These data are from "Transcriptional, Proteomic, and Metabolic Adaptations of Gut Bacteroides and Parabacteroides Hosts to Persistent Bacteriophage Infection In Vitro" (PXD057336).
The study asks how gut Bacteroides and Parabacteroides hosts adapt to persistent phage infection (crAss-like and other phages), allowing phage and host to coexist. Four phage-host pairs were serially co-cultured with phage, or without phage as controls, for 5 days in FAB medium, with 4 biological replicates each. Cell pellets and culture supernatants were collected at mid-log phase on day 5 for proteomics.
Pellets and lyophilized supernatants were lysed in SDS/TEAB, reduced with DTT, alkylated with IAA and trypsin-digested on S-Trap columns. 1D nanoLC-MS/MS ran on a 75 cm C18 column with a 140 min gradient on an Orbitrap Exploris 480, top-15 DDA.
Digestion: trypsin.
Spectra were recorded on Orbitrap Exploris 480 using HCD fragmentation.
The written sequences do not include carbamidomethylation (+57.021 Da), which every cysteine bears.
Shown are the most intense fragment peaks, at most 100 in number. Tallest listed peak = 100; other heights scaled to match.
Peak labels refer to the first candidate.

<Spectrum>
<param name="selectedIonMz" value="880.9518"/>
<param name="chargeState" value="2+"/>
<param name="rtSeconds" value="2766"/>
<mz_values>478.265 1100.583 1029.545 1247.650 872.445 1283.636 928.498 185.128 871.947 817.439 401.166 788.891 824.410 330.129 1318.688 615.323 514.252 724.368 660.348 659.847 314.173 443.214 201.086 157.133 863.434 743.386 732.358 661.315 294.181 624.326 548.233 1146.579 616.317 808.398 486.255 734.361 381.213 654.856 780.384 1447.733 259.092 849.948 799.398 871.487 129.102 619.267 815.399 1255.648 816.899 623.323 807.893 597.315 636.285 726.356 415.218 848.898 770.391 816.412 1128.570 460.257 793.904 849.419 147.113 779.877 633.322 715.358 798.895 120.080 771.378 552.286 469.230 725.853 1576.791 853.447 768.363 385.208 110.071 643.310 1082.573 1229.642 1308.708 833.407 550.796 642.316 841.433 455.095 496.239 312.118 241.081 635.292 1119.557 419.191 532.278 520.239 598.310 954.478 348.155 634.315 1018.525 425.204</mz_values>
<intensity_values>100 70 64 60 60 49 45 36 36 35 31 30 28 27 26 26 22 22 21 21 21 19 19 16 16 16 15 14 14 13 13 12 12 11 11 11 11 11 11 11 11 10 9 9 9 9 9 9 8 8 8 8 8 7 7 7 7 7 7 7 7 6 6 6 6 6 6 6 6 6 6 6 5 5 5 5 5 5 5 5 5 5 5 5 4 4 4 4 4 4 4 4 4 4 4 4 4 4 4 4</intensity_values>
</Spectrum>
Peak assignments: 147.113: y1 +K, 294.181: y2 +F, 381.213: y3 +S, 478.265: y4 +P, 615.323: y5 +H, 743.386: y6 +Q, 928.498: y8 +GK, 1029.545: y9 +T, 1100.583: y10 +A, 550.796: y10++, 1247.650: y11 +F, 624.326: y11++, 1318.688: y12 +A, 659.847: y12++, 1447.733: y13 +E, 724.368: y13++, 788.891: y14++ +E, 824.410: y15++ +A, 185.128: b2 +IA, 314.173: b3 +E, 443.214: b4 +E, 514.252: b5 +A, 661.315: b6 +F, 732.358: b7 +A, 833.407: b8 +T, 1018.525: b10 +GK, 1146.579: b11 +Q, 1283.636: b12 +H, 642.316: b12++, 734.361: b14++ +PS, 807.893: b15++ +F, 129.102: y1-H2O, 460.257: y4-H2O, 597.315: y5-H2O, 726.356: y6-NH3, 1082.573: y10-H2O, 1229.642: y11-H2O, 715.358: y13-H2O++, 779.877: y14-H2O++, 780.384: y14-NH3++, 425.204: b4-H2O, 496.239: b5-H2O, 643.310: b6-H2O, 815.399: b8-H2O, 1128.570: b11-H2O, 633.322: b12-H2O++, 725.853: b14-NH3++, 798.895: b15-H2O++, 157.133: a2, 415.218: a4, 486.255: a5, 1255.648: a12, 871.947: precursor-H2O++, 872.445: precursor-NH3++, 201.086: internal-AE, 241.081: internal-EE-H2O, 259.092: internal-EE, 312.118: internal-AEE-H2O, 330.129: internal-AEE, 348.155: internal-EAF, 401.166: internal-AEEA, 419.191: internal-EAFA, 110.071: H immonium, 120.080: F immonium, 660.348: y12++ M+1, 799.398: b15-H2O++ M+1, 808.398: b15++ M+1
Candidates, best first:
  IAEEAFATGKQHPSFK (prob. 0.99)
Mods: none; Elemental formula: C80H121N21O24; Mass error: -0.2 ppm; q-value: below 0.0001; Precursor neutral mass: 1759.889 Da; Order not fixed by the main ion series: G9-K10